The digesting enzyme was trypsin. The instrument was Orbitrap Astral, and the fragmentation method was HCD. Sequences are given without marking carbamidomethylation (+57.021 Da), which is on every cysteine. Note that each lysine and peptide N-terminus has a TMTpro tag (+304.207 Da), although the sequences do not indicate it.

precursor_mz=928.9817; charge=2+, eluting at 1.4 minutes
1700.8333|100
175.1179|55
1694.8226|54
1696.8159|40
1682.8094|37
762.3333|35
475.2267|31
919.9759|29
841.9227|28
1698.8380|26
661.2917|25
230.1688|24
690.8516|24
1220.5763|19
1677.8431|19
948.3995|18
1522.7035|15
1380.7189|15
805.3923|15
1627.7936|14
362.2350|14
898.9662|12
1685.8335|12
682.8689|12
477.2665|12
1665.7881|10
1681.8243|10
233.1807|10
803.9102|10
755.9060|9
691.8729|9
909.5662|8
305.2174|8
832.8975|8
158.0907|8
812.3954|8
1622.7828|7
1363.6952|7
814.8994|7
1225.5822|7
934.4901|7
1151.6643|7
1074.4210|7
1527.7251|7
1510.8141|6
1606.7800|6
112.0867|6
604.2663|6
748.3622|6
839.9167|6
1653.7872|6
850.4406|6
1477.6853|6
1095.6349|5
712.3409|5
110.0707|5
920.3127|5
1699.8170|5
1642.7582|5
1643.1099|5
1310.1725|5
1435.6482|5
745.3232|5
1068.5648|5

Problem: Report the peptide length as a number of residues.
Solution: A total of 12 residues.

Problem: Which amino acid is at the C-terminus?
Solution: Arginine, i.e. R.

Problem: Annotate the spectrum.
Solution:
  175.12 y1 +R
  475.23 y4 +QGD
  604.27 y5 +E
  661.29 y6 +G
  762.33 y7 +T
  948.40 y9 +GE
  1380.72 y10 +K
  690.85 y10++
  748.36 y11++ +D
  362.24 b1 +G
  477.27 b2 +D
  909.57 b3 +K
  1095.63 b5 +GE
  691.87 b8++ +TGE
  1510.81 b9 +Q
  755.91 b9++
  841.92 b11++ +GD
  158.09 y1-NH3
  745.32 y7-NH3
  1363.70 y10-NH3
  682.87 b8-H2O++
  1665.79 b11-NH3
  919.98 precursor-H2O++
  112.09 immonium R-NH3

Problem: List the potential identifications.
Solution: GDKGETGEQGDR - 99%